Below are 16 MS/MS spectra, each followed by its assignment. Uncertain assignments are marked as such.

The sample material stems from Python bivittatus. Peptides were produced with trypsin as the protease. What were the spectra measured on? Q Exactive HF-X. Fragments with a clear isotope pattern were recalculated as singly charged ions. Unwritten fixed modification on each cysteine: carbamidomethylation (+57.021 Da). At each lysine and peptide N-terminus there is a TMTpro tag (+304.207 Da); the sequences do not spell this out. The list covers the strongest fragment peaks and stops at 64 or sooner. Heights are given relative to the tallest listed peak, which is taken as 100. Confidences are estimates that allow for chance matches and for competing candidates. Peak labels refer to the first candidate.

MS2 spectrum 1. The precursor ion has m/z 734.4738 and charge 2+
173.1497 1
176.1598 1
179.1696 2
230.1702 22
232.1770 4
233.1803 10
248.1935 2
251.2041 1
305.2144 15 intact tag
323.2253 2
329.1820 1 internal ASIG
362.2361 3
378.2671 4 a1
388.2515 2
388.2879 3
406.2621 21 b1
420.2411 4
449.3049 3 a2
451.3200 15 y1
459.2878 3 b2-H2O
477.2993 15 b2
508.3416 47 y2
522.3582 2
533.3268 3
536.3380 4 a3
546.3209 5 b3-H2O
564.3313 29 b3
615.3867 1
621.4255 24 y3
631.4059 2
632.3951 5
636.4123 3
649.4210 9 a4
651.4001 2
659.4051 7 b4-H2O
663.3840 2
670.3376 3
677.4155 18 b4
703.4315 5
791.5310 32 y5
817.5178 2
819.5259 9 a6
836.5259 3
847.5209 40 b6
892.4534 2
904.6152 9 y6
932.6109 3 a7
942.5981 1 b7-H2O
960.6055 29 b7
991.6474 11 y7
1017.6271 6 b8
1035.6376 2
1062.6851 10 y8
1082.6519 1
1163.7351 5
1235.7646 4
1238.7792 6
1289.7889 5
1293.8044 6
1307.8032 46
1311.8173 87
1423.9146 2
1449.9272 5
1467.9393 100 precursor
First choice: TASIGLIGK (prob. 99%)
Precursor error: +0.9 ppm | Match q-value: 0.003 | Species: Python bivittatus | Neutral mass: 1466.933 Da | Stretches of unproven order: G5-L6

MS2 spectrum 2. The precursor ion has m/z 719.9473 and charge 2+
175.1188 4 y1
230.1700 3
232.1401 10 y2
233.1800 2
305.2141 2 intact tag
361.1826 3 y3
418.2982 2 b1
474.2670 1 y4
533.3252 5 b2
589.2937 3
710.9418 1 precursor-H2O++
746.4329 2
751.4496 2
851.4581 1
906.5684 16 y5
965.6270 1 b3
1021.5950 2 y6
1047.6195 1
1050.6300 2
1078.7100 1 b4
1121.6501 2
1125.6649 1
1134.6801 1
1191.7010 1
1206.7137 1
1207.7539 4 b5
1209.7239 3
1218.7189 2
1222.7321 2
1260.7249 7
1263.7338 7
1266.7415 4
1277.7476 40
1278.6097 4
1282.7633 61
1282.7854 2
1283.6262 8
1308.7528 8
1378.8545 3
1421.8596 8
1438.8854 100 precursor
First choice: LDKIEGR (prob. 90%)
Precursor error: -0.0 ppm | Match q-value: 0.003 | Species: Python bivittatus | Neutral mass: 1437.880 Da | Stretches of unproven order: none

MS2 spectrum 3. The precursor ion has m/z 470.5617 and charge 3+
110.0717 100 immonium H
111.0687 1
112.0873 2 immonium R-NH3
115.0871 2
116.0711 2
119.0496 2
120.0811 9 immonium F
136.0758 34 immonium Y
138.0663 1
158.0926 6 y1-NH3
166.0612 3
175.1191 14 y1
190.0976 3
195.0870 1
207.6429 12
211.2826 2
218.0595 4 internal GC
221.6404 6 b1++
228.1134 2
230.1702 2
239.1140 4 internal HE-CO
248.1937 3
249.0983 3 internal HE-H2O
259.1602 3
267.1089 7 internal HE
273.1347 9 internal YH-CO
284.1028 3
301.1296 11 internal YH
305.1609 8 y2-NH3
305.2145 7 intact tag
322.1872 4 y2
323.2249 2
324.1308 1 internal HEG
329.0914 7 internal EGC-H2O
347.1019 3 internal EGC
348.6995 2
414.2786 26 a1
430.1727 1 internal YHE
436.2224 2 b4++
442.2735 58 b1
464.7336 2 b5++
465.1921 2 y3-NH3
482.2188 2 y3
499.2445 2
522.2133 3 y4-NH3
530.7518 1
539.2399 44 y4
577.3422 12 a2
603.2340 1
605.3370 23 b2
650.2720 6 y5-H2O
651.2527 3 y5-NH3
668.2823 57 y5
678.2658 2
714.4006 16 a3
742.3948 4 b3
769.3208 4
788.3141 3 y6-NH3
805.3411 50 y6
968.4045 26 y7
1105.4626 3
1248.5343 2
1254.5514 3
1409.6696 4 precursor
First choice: HYHEGCFR (prob. 99%)
Precursor error: +0.1 ppm | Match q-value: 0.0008 | Species: Python bivittatus | Neutral mass: 1408.663 Da | Stretches of unproven order: none

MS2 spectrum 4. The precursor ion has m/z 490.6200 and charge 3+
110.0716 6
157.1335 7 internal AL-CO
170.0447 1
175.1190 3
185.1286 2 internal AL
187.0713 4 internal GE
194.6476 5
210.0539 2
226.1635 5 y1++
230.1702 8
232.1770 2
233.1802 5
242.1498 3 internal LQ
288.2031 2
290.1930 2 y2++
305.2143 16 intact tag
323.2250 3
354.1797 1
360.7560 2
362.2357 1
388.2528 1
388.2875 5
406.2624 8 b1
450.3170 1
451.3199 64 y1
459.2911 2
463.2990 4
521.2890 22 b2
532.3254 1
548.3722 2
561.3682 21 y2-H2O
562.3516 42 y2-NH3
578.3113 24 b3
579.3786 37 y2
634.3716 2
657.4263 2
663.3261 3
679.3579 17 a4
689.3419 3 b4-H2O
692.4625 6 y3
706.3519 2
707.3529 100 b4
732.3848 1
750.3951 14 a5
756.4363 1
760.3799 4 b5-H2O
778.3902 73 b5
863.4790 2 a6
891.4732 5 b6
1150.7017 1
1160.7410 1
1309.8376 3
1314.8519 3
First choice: TDGEALQK (prob. 99%)
Precursor error: -0.1 ppm | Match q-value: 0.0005 | Species: Python bivittatus | Neutral mass: 1468.838 Da | Stretches of unproven order: none

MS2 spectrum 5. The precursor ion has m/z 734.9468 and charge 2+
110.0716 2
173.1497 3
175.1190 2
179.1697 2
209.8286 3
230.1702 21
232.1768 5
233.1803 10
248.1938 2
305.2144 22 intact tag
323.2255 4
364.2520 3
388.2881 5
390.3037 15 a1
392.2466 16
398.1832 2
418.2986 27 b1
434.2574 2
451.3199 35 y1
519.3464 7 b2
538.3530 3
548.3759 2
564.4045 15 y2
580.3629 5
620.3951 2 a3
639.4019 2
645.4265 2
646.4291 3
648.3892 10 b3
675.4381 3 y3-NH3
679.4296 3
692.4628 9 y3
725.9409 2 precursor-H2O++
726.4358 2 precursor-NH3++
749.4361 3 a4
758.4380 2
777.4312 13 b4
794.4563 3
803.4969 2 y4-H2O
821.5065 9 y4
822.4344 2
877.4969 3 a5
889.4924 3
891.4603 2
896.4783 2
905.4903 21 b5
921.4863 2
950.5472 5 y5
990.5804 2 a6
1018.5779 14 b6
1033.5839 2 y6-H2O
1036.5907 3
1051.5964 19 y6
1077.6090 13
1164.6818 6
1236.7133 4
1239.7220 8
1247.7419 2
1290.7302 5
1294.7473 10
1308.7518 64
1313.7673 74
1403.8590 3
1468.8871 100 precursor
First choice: ITEEQLK (prob. 50%); or ITEEQIK (prob. 50%)
Neutral mass: 1467.879 Da

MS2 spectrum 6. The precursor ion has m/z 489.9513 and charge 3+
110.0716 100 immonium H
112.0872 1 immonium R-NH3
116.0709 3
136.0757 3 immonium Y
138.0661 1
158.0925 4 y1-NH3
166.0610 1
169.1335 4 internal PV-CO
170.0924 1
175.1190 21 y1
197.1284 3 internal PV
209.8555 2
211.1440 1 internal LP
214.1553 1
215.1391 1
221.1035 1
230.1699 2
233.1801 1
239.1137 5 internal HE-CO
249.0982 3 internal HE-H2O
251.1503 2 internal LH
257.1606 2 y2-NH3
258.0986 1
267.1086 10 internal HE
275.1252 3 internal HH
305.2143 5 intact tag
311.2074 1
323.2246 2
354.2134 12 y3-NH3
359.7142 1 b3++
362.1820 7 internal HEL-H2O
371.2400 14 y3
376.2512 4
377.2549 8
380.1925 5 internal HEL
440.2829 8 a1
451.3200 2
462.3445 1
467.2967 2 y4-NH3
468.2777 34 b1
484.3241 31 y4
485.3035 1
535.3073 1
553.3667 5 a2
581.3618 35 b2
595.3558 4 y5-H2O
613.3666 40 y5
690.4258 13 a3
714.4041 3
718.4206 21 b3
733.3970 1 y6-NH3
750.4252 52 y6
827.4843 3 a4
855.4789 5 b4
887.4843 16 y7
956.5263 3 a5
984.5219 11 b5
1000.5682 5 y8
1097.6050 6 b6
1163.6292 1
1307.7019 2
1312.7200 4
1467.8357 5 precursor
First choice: YLHHELPVR (prob. 99%)
Precursor error: +0.1 ppm | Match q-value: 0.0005 | Species: Python bivittatus | Neutral mass: 1466.832 Da | Stretches of unproven order: P7-V8

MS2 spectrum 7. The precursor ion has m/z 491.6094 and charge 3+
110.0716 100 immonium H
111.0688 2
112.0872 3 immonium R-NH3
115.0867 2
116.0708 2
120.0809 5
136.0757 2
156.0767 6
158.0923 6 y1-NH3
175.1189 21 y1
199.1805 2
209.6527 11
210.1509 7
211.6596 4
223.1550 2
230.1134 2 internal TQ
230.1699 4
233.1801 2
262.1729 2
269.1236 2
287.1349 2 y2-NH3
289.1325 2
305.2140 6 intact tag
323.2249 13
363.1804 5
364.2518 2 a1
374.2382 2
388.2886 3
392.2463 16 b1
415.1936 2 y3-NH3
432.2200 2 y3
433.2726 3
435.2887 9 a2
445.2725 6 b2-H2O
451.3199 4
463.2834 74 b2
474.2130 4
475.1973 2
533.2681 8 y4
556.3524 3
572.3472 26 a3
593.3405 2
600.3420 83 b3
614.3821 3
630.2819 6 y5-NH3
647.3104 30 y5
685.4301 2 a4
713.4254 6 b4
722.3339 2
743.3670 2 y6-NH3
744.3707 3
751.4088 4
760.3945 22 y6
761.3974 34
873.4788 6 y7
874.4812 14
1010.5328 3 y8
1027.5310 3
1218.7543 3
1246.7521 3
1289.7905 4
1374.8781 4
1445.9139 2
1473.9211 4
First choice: SAHILNTQER (prob. 99%)
Precursor error: -0.3 ppm | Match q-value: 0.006 | Species: Python bivittatus | Neutral mass: 1471.806 Da | Stretches of unproven order: Q8-E9

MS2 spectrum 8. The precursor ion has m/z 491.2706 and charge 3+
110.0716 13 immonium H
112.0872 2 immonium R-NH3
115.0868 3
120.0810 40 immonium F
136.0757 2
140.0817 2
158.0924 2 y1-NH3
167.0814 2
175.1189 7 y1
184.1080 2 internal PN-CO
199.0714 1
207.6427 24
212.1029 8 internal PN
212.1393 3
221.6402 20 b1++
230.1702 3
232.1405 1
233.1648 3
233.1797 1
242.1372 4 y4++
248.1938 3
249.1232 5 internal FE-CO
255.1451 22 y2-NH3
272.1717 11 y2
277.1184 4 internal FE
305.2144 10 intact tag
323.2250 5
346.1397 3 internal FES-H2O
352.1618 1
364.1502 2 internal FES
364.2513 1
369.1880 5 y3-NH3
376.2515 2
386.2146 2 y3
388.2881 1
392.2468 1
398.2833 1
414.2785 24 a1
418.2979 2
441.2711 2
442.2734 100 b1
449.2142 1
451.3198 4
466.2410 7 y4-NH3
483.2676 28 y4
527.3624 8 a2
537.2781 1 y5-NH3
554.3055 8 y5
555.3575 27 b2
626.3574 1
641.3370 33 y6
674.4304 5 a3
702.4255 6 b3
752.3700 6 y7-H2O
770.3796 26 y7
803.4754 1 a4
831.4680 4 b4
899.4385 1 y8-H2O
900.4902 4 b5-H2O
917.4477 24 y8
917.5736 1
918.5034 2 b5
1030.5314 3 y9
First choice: HIFESAPNPR (prob. 99%)
Precursor error: -0.3 ppm | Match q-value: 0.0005 | Species: Python bivittatus | Neutral mass: 1470.790 Da | Stretches of unproven order: none

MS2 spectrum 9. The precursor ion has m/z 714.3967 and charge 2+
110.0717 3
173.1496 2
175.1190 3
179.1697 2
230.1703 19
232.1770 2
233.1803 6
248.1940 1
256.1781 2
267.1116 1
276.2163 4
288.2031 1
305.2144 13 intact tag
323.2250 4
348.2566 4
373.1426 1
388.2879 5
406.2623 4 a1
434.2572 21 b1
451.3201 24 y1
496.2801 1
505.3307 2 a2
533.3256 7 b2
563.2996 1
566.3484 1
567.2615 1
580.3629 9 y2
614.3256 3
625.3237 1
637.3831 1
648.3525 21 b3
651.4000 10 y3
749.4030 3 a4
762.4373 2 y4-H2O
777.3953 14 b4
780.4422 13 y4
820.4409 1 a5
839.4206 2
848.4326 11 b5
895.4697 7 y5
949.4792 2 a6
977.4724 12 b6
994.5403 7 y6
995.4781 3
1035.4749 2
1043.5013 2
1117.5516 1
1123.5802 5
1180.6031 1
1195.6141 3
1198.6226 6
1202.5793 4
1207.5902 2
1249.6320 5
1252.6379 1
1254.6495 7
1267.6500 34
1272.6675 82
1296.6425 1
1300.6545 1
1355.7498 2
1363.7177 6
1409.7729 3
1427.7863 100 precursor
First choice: EVDEAEK (prob. 99%)
Precursor error: -0.9 ppm | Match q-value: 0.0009 | Species: Python bivittatus | Neutral mass: 1426.779 Da | Stretches of unproven order: none

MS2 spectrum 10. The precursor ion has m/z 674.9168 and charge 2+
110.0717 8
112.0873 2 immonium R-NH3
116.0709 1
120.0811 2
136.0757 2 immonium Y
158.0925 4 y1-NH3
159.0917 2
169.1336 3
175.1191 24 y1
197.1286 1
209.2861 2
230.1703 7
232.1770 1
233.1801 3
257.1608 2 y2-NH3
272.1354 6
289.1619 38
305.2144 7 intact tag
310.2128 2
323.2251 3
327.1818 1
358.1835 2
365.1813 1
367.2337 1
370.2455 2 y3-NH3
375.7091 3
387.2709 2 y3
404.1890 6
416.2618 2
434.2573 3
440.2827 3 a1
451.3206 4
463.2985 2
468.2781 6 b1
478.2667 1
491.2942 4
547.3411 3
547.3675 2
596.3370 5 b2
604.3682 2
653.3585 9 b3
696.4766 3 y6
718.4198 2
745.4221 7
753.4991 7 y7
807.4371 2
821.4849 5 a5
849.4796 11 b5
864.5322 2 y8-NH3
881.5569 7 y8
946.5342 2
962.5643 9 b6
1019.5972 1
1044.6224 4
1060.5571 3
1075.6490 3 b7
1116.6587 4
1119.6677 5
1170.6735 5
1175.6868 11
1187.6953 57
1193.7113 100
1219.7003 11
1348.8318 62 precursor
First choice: YQGPVLLVR (prob. 99%)
Precursor error: -0.6 ppm | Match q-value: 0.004 | Species: Python bivittatus | Neutral mass: 1347.819 Da | Stretches of unproven order: P4-V5

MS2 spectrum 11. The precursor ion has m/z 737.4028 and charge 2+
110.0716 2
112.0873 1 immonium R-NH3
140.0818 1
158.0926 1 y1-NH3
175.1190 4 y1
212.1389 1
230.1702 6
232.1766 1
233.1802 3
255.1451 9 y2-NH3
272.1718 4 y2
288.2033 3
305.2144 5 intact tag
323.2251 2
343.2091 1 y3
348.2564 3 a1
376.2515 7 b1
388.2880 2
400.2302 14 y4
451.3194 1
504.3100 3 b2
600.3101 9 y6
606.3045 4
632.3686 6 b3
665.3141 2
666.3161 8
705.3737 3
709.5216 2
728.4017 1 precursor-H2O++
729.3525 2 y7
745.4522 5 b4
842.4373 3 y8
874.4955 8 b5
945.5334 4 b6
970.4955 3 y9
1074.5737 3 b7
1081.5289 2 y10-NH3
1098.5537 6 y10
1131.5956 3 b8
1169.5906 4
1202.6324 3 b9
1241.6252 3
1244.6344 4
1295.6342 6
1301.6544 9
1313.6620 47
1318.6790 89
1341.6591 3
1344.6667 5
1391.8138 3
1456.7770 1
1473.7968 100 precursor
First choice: AQQLEAEGAPR (prob. 99%)
Precursor error: +0.2 ppm | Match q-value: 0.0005 | Species: Python bivittatus | Neutral mass: 1472.791 Da | Stretches of unproven order: none

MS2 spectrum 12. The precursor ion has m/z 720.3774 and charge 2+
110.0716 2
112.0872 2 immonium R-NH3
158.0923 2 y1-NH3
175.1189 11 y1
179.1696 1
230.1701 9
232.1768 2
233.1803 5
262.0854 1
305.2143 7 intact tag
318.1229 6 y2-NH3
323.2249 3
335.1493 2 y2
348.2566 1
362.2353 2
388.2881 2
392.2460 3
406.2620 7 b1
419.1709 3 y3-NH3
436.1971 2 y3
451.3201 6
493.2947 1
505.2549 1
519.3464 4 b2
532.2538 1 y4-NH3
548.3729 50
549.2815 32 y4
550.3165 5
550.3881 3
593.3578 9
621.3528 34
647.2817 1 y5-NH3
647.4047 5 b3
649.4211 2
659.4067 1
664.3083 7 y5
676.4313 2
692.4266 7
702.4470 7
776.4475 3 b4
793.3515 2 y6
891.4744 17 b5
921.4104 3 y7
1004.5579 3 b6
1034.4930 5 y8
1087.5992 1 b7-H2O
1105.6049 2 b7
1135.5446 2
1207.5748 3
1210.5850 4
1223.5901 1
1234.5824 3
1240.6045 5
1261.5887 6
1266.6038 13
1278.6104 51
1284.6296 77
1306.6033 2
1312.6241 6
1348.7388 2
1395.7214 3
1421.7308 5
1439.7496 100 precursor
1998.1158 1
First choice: TLQEDLTCR (prob. 99%)
Precursor error: -0.6 ppm | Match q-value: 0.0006 | Species: Python bivittatus | Neutral mass: 1438.740 Da | Stretches of unproven order: none

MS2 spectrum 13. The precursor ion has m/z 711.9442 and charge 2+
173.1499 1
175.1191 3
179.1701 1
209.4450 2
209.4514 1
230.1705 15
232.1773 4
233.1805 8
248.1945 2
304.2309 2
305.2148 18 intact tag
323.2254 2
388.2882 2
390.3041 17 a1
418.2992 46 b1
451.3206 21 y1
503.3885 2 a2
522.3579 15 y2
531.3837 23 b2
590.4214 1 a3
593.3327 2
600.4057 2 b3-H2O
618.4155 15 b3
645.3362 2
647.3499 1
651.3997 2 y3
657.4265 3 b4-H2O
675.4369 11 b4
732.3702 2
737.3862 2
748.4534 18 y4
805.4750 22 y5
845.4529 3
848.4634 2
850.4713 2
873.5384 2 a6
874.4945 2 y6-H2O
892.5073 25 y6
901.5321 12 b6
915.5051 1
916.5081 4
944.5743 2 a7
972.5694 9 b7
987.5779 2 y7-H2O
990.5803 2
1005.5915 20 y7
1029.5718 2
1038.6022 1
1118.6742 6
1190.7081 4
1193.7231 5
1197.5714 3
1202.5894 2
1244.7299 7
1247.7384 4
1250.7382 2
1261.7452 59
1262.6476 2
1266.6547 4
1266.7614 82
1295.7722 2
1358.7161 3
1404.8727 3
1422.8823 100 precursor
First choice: LLSGPEAK (prob. 99%)
Precursor error: -0.0 ppm | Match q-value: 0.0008 | Species: Python bivittatus | Neutral mass: 1421.874 Da | Stretches of unproven order: none

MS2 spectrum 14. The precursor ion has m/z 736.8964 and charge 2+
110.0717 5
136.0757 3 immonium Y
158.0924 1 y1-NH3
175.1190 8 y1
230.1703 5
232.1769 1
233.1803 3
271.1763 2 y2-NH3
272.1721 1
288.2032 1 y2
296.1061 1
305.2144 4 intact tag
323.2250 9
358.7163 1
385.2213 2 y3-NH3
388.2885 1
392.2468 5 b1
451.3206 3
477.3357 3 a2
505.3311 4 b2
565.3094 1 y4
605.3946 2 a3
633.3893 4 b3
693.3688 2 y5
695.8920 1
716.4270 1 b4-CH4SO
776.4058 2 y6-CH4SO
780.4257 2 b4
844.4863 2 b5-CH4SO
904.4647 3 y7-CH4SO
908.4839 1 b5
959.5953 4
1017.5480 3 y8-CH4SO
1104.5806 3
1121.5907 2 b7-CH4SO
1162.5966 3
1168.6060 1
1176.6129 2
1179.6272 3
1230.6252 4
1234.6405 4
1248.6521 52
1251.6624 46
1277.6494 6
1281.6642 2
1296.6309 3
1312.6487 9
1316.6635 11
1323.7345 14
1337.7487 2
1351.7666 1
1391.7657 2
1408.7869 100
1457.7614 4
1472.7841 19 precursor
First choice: SIQM(ox)QYNLR (prob. 90%)
Precursor error: +0.3 ppm | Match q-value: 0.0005 | Species: Python bivittatus | Neutral mass: 1471.778 Da | Stretches of unproven order: Y6-N7

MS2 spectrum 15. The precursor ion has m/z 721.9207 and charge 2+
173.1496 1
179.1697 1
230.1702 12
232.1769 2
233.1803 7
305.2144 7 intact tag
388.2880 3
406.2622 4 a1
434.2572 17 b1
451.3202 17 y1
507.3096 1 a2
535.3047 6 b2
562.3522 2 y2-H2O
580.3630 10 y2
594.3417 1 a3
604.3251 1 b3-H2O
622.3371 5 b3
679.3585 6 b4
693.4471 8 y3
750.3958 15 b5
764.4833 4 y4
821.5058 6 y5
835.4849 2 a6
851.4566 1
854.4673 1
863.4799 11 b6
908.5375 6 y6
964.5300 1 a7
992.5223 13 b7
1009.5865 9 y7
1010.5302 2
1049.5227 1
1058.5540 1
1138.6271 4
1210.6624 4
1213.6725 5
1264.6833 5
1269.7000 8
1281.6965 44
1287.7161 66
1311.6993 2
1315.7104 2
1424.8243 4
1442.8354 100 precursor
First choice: ETSGALEK (prob. 99%)
Precursor error: -0.4 ppm | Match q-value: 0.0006 | Species: Python bivittatus | Neutral mass: 1441.827 Da | Stretches of unproven order: none

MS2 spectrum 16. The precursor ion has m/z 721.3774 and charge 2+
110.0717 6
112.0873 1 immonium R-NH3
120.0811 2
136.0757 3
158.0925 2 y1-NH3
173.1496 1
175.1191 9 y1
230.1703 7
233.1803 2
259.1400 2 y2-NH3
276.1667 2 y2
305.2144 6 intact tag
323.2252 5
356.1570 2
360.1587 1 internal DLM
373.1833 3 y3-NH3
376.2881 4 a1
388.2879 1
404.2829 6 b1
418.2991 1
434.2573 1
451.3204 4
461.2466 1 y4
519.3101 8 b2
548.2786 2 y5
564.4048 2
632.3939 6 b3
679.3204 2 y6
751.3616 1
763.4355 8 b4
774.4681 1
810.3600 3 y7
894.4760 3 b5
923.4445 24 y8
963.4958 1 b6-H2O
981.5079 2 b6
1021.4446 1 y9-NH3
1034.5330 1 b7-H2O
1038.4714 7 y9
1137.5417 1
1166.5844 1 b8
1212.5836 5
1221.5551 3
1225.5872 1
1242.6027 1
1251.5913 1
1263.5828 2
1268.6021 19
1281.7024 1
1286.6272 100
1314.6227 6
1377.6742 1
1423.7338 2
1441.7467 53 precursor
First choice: VDLMMSANTR (prob. 99%)
Precursor error: +0.9 ppm | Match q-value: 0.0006 | Species: Python bivittatus | Neutral mass: 1440.740 Da | Stretches of unproven order: A7-N8